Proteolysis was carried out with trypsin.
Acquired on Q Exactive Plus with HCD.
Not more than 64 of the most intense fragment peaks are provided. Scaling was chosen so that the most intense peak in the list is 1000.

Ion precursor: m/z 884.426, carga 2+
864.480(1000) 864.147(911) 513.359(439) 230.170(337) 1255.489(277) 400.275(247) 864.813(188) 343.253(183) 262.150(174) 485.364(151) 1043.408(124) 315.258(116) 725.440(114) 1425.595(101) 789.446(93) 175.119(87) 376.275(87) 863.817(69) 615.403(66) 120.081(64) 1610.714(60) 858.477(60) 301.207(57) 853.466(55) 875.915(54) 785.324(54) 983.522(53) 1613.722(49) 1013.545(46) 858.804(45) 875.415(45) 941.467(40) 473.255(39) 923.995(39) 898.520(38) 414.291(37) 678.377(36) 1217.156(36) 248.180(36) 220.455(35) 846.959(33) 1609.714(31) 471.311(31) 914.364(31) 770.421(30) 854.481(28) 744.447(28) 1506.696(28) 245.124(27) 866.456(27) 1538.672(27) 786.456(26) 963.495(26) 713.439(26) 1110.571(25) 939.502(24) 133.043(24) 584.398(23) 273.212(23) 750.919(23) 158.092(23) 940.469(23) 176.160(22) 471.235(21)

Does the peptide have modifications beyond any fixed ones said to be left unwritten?
Yes, as follows: a TMT 6/10/11-plex tag on the N-terminus and carbamidomethylation on C10.

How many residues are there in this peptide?
13 residues long.

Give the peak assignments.
120.08 → imm(F)
133.04 → imm(C(cam))
158.09 → y1-NH3
175.12 → y1
230.17 → tag ion
245.12 → y2-NH3
262.15 → y2
315.26 → a1
343.25 → b1
400.28 → b2
485.36 → a3
513.36 → b3
725.44 → b5
785.32 → y6
854.48 → b6
875.42 → parent-H2O++
875.92 → parent-NH3++
914.36 → y7
983.52 → b7
1043.41 → y8
1255.49 → y10
1425.60 → y12
1506.70 → b11

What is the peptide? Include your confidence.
{"[TMT6plex]-IGIPDEEFSC[Carbamidomethyl]ESR": 0.99}

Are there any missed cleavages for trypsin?
Count: 0.

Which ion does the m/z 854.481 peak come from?
The peak at m/z 854.481 is assigned to b6, which represents the first 6 residues (IGIPDE), charge 1+.